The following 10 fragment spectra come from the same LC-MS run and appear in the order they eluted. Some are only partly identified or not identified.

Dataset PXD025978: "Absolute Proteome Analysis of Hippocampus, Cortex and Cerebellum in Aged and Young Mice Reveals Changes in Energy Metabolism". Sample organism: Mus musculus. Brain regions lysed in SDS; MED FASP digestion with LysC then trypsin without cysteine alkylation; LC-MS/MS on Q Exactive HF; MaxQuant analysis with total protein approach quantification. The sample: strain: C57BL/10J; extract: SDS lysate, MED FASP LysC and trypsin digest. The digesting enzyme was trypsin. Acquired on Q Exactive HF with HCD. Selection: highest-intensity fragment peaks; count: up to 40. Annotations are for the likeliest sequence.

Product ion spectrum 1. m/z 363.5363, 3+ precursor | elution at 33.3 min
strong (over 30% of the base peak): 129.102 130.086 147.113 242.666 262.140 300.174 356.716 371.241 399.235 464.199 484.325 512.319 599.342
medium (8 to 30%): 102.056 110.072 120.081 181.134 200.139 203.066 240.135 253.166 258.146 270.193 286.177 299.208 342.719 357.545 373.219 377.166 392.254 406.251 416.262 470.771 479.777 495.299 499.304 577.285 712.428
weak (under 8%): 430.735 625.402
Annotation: y1 147.113, y2 262.140, y3 377.166, y4 464.199, y5 577.285, b2 270.193, b3 399.235, b4 512.319, b5 625.402, y1-H2O 129.102, y1-NH3 130.086, b2-NH3 253.166, a3 371.241, a4 484.325, internal SD 203.066, immonium E 102.056
Shortlist:
1) IREILSDDK | 99%
Modifications: none
Matched intensity: 60%
Backbone bonds with an ion: 7 of 8

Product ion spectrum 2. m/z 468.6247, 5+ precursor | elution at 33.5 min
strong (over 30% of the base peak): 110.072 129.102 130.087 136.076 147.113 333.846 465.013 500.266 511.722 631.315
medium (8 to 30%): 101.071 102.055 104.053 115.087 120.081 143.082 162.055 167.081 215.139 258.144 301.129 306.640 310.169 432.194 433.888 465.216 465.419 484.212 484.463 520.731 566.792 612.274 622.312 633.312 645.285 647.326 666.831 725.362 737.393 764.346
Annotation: y1 147.113, y8²⁺ 500.266, y8³⁺ 333.846, y10³⁺ 433.888, b8²⁺ 520.731, y1-H2O 129.102, y1-NH3 130.087, y2-NH3 258.144, b5-H2O 647.326, b8-H2O²⁺ 511.722, a1 102.055, a2 215.139, precursor-NH3⁵⁺ 465.216, internal YH 301.129, internal PDRQD 612.274, internal PDRQDI 725.362, immonium Q 101.071, immonium M 104.053, immonium H 110.072, immonium Y 136.076, precursor-NH3⁵⁺ M+1 465.419
Shortlist:
1) ELERHMEDYHPDRQDIQK | 60%

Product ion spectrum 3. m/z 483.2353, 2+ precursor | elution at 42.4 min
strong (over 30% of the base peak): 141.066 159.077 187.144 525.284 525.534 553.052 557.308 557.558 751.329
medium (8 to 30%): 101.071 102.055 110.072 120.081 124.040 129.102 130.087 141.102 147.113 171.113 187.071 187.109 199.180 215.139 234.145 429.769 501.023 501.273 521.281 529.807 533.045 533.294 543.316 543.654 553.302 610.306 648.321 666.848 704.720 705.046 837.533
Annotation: y1 147.113, y2 234.145, y6 648.321, y7 751.329, b2 215.139, y1-H2O 129.102, y1-NH3 130.087, a2 187.144, immonium E 102.055
Shortlist:
1) TLCGLDESK | 99%
Modifications: none
Matched intensity: 29%
Backbone bonds with an ion: 4 of 8
Organism: Mus musculus

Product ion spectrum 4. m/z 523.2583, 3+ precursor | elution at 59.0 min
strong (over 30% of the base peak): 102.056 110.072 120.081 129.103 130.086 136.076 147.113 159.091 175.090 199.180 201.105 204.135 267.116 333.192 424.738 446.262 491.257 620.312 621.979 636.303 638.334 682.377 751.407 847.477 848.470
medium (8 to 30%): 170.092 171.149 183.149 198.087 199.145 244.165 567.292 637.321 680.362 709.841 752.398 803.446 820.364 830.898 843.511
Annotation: y1 147.113, y2 333.192, y4 567.292, y1-H2O 129.103, y1-NH3 130.086, a2 199.180, immonium E 102.056, immonium F 120.081, immonium W 159.091
Shortlist:
1) IIRECQEESFWK | 90%
Modifications: none
Matched intensity: 29%
Backbone bonds with an ion: 3 of 11
Organism: Mus musculus

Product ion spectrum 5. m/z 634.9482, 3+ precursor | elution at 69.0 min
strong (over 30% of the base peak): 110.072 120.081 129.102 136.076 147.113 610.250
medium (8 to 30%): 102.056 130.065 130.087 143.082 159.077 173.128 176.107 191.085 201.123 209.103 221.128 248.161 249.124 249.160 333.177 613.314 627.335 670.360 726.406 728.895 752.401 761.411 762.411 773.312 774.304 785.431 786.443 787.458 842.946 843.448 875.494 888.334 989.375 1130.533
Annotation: y1 147.113, y2 248.161, y6 610.250, y7 773.312, y8 888.334, y9 989.375, b2 249.124, b6 627.335, b10 1130.533, y1-H2O 129.102, y1-NH3 130.087, a2 221.128, internal HA 209.103, immonium H 110.072, immonium F 120.081, immonium Y 136.076
Shortlist:
1) FTIGHAWTTDYGCSDTK | 99%
Modifications: none
Matched intensity: 64%
Backbone bonds with an ion: 8 of 16
Organism: Mus musculus

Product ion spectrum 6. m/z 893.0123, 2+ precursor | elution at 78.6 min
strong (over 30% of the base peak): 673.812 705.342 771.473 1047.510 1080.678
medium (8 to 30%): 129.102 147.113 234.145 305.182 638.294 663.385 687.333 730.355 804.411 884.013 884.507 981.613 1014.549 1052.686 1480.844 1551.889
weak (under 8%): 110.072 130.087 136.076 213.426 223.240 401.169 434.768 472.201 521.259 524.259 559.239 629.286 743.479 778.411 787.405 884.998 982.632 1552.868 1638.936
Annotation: y1 147.113, y2 234.145, y3 305.182, y5 521.259, y7 705.342, y8 804.411, y10 1014.549, b7 771.473, b8²⁺ 434.768, b9 981.613, b10 1080.678, b14 1480.844, b15 1551.889, y1-H2O 129.102, y1-NH3 130.087, y7-H2O 687.333, a7 743.479, a10 1052.686, precursor-H2O²⁺ 884.013, internal PSSE 401.169, internal PSSEA 472.201, internal PSSEAS 559.239
Shortlist:
1) RISSLTLPIVPSSEASK | 99%
Modifications: none
Matched intensity: 69%
Backbone bonds with an ion: 8 of 16
Organism: Mus musculus

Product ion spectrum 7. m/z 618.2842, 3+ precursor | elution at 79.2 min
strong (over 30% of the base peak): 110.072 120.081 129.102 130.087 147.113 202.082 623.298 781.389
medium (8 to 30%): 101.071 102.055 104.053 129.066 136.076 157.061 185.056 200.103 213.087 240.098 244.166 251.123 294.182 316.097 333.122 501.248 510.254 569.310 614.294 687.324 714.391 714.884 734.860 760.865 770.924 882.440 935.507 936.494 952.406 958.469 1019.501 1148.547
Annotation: y1 147.113, y2 294.182, y5 569.310, y7 781.389, y8 882.440, y9 1019.501, y9²⁺ 510.254, y10 1148.547, y11²⁺ 623.298, y13²⁺ 687.324, y14²⁺ 760.865, b2 202.082, b3 333.122, y1-H2O 129.102, y1-NH3 130.087, y9-H2O²⁺ 501.248, y11-H2O²⁺ 614.294, b2-NH3 185.056, b3-NH3 316.097, internal GA-CO 101.071, internal GA 129.066, internal PD 213.087, immonium E 102.055, immonium M 104.053, immonium H 110.072, immonium F 120.081
Shortlist:
1) SNMFGAPEHTPDFGAFK | 99%
Modifications: none
Matched intensity: 78%
Backbone bonds with an ion: 11 of 16
Organism: Mus musculus

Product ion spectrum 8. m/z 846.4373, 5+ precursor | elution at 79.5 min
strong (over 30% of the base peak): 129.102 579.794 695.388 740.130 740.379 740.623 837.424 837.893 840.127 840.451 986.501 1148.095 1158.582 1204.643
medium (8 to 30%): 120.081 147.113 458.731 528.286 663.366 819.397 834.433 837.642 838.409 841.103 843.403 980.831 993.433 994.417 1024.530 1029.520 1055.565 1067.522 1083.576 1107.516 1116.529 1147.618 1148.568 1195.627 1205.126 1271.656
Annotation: y1 147.113, y10 1055.565, y10²⁺ 528.286, y28³⁺ 986.501, b7 819.397, b8²⁺ 458.731, b10 1158.582, b10²⁺ 579.794, b11 1271.656, b23³⁺ 841.103, y1-H2O 129.102, immonium F 120.081
Shortlist:
1) DLRFAESPLEIPAYHEGASARLPTHQAQSPGFAHITGQK | 60%

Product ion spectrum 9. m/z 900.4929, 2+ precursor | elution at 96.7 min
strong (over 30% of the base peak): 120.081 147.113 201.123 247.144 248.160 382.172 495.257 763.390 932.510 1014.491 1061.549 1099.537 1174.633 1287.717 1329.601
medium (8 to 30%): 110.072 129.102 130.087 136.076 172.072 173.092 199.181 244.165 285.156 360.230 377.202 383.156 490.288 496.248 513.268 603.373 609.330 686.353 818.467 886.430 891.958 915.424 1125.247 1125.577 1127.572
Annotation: y1 147.113, y2 248.160, y3 377.202, y4 490.288, y5 603.373, y7 818.467, y8 932.510, y9 1061.549, y10 1174.633, y11 1287.717, b5 513.268, y1-H2O 129.102, y1-NH3 130.087, b4-H2O 382.172, b4-NH3 383.156, b5-H2O 495.257, b6-NH3 609.330, a2 201.123, internal GN 172.072, internal GNL 285.156
Shortlist:
1) EVGNLLLENSQLLETK | 99%
Modifications: none
Matched intensity: 57%
Backbone bonds with an ion: 10 of 15
Organism: Mus musculus

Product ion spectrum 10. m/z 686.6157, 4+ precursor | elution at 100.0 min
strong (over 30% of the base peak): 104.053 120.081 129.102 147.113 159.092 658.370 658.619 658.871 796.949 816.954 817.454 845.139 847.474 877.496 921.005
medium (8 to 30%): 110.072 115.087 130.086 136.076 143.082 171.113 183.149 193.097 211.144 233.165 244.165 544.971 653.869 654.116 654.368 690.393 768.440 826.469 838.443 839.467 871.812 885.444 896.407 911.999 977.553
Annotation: y1 147.113, y13²⁺ 690.393, y15²⁺ 768.440, y16²⁺ 796.949, y17²⁺ 847.474, y18²⁺ 921.005, y19²⁺ 977.553, b2 143.082, y1-H2O 129.102, y1-NH3 130.086, y8-H2O 877.496, y18-H2O²⁺ 911.999, a2 115.087, immonium M 104.053, immonium H 110.072, immonium F 120.081, immonium W 159.092
Shortlist:
1) AAMTTGAWIFTGGVNTGVIRHVGDALK | 90%
Modifications: none
Matched intensity: 53%
Backbone bonds with an ion: 8 of 26
Organism: Mus musculus